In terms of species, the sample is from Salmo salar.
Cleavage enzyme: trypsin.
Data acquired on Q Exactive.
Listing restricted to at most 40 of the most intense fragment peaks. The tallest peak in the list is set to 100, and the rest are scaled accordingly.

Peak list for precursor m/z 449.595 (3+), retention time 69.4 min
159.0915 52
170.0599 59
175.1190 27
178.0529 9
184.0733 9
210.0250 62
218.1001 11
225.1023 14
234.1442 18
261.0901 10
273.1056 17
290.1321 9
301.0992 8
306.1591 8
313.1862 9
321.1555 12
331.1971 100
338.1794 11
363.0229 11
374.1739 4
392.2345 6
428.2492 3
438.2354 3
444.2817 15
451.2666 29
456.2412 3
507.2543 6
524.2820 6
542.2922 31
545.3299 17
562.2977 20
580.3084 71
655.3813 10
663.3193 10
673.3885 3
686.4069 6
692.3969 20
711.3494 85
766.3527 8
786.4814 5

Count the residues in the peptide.
It has 12 residues.

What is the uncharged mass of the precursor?
First m/z − 1.00728, then × 3: 1345.763 Da.

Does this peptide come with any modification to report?
No reportable modification.

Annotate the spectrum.
234.1442 = y2, 331.1971 = y3, 444.2817 = y4, 545.3299 = y5, 692.3969 = y6, 542.2922 = b5, 655.3813 = b6, 313.1862 = y3-18, 524.2820 = b5-18, 428.2492 = int KEGL

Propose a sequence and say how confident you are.
NKEGLIFTLPSK
Reliability: firm